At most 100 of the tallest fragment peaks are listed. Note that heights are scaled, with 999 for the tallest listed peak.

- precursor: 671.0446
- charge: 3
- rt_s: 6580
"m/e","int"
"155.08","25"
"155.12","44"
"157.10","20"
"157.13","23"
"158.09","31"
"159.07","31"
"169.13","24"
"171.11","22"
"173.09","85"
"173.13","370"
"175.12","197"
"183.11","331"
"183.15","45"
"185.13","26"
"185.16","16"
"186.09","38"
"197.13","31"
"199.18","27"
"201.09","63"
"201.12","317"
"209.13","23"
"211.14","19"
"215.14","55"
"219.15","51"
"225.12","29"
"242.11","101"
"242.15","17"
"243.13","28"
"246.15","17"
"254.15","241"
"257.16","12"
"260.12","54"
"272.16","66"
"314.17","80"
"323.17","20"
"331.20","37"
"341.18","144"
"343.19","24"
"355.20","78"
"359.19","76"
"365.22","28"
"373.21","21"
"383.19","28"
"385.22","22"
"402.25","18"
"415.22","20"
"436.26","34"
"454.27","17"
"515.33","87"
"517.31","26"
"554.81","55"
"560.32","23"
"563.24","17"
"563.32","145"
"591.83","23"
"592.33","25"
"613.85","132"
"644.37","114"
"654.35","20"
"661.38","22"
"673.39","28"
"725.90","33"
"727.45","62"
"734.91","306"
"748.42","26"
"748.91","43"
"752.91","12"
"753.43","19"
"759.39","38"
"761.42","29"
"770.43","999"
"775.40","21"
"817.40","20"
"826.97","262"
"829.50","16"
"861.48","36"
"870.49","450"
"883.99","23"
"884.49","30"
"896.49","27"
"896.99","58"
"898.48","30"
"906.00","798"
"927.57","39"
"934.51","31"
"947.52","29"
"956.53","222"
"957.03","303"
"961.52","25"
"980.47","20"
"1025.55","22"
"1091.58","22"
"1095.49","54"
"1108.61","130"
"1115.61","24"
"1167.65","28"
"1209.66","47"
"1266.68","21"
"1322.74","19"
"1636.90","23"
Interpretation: VTASIAELTPLRDEIAGVR
Estimated probability: 99%
Next best: none close
Explained intensity: 85% | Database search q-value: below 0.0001 | Protein's organism: Ruegeria pomeroyi | Residues whose order the peaks leave open: E7-L8, P10-R12, A16-V18
Explained peaks:
155.08: internal TA-H2O
157.10: internal GV
157.13: internal IA-CO
158.09: y1-NH3
159.07: internal AS
173.09: internal TA
173.13: a2
175.12: y1
183.11: b2-H2O
183.15: internal PL-CO
185.13: internal IA
197.13: internal LT-H2O
201.09: internal AE
201.12: b2
211.14: internal PL
215.14: internal LT
225.12: internal EL-H2O
242.11: internal TAS-H2O
242.15: internal IAG
243.13: internal EL
254.15: b3-H2O
257.16: y2-NH3
260.12: internal TAS
272.16: b3
314.17: internal IAE
341.18: b4-H2O
343.19: internal ASIA
359.19: b4
373.21: internal TASI
385.22: y4-NH3
402.25: y4
415.22: internal AELT
454.27: b5-H2O
515.33: y5
554.81: y10-NH3(2+)
563.32: y10(2+)
613.85: y11(2+)
644.37: y6
654.35: b7-H2O
661.38: y12-H2O(2+)
725.90: y13-H2O(2+)
734.91: y13(2+)
748.91: b14(2+)
759.39: y7
761.42: y14-H2O(2+)
770.43: y14(2+)
826.97: y15(2+)
861.48: y16-H2O(2+)
870.49: y16(2+)
896.99: y17-H2O(2+)
906.00: y17(2+)
947.52: y18-H2O(2+)
956.53: y18(2+)
957.03: y18(2+) M+1
1108.61: y10-NH3
1209.66: y11-NH3
1322.74: y12-NH3

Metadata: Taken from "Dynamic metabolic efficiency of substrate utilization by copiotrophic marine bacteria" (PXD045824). Species listed for the study: Alteromonas macleodii and Ruegeria pomeroyi DSS-3. Conditions of this sample: strain: DSS-3; material: cells; medium: acetate. Enzyme used for proteolysis: trypsin. MS instrument: Orbitrap Fusion.